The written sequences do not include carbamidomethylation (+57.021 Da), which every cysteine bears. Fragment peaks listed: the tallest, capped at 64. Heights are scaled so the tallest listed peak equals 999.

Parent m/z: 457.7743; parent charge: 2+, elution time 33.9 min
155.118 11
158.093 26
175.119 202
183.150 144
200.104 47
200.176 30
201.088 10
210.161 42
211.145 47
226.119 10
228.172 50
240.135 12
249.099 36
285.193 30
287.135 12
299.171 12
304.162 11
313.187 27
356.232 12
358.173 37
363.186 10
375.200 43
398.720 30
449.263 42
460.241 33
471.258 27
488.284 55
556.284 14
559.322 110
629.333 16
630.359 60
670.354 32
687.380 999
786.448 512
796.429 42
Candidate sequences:
1) KVGAAIAER [99%]
Calculated monoisotopic mass: 913.5345 Da; Share of listed intensity explained: 87%; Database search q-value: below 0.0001; Organism: Ruegeria pomeroyi; Order not shown by the fragments: none
Identified fragments:
155.118 11 unassigned
158.093 26 y1-NH3
175.119 202 y1
183.150 144 unassigned
200.104 47 int(GAA)
200.176 30 a2
201.088 10 int(AE)
210.161 42 b2-H2O
211.145 47 b2-NH3
226.119 10 unassigned
228.172 50 b2
240.135 12 unassigned
249.099 36 unassigned
285.193 30 b3
287.135 12 y2-NH3
299.171 12 int(VGAA)
304.162 11 y2
313.187 27 int(GAAI)
356.232 12 b4
358.173 37 y3-NH3
363.186 10 unassigned
375.200 43 y3
398.720 30 unassigned
449.263 42 parent-NH3++
460.241 33 unassigned
471.258 27 y4-NH3
488.284 55 y4
556.284 14 unassigned
559.322 110 y5
629.333 16 unassigned
630.359 60 y6
670.354 32 y7-NH3
687.380 999 y7
786.448 512 y8
796.429 42 unassigned

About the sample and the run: The study's record names Alteromonas macleodii and Ruegeria pomeroyi DSS-3. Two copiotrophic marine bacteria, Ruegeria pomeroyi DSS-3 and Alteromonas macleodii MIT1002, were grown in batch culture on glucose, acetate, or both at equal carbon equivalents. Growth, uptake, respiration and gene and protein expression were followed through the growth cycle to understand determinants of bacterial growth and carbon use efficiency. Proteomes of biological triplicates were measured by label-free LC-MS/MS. Cleaved with trypsin. Mass spectrometer: Orbitrap Fusion.